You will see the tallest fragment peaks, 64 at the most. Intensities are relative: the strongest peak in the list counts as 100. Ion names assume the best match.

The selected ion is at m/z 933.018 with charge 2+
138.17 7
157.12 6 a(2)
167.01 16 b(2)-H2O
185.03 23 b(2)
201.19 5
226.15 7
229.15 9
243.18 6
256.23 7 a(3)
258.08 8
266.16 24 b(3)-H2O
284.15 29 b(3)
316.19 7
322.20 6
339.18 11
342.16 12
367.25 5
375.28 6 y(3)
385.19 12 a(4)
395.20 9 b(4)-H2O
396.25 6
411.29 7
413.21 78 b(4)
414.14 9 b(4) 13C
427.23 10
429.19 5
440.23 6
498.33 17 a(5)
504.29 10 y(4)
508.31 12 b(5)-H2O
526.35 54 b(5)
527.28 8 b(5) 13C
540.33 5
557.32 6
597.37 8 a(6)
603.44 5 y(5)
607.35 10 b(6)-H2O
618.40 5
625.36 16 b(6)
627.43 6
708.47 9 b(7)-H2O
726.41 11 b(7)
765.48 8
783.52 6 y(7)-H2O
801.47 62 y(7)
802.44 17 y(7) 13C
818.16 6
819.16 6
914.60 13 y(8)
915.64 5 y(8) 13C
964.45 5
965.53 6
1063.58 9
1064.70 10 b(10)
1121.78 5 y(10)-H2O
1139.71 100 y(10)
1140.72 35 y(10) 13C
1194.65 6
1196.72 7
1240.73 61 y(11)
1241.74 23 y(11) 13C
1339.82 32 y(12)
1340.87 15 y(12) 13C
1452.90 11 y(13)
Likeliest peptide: PSVEIVTPQLPTVEVEK
P(correct): 0.99
Mods: none
Formula: C84H141N19O28
Calculated monoisotopic mass: 1864.0193 Da
Matched intensity: 80%
Bond coverage: 11 of 16
Organism: Mus musculus
Specificity: one end was not made by the enzyme

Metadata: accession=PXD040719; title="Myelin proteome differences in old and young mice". Material from Mus musculus was analysed. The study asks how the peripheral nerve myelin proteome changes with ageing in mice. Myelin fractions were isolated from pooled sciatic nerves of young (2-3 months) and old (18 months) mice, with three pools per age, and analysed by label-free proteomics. Sample conditions: strain: C57BL/6J; material: sciatic nerve myelin fraction (pooled nerves); extract: myelin isolated by sucrose gradient ultracentrifugation. Proteolytic enzyme: trypsin. MS/MS on Orbitrap Fusion Lumos, fragmentation by HCD. Fragment m/z values are accurate only to about 0.5.